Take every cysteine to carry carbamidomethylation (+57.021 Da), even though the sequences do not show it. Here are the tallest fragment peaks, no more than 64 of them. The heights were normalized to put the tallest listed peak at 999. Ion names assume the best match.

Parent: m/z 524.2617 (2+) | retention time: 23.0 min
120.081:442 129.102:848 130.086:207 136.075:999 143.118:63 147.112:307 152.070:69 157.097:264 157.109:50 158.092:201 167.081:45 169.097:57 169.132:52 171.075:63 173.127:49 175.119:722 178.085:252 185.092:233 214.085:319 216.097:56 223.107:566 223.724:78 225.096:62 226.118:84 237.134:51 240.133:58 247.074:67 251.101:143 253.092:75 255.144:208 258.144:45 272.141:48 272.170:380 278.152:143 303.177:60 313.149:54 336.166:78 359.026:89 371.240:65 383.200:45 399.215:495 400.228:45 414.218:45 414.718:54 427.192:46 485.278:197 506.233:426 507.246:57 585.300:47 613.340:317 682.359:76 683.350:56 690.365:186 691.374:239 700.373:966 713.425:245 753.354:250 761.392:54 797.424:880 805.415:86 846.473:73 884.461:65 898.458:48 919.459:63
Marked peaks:
136.075  imm Y
700.373  y6
797.424  y7
175.119  y1
223.107  a2
399.215  y7^2+
272.170  y2
613.340  y5
157.097  int(SP-CO)
185.092  int(SP)
255.144  y2-NH3
158.092  y1-NH3
485.278  y4
251.101  b2
682.359  y6-H2O
884.461  y8
371.240  y3
683.350  y6-NH3
216.097  int(SQ)
313.149  int(PSQ)
157.109  y1-H2O
427.192  int(PSQN)
167.081  int(SP-H2O)
ID: YSPSQNVPR
Estimated probability: 99%
Elemental formula: C45H70N14O15; Intensity explained: 56%; Backbone bonds with an ion: 8 of 8; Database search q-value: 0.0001; Order not fixed by the main ion series: none

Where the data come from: Derived from Mus musculus. Experimental condition: material: male germ cells; fraction: fraction 2. enzyme=trypsin. Tandem mass spectra were obtained on Q Exactive HF by means of HCD fragmentation.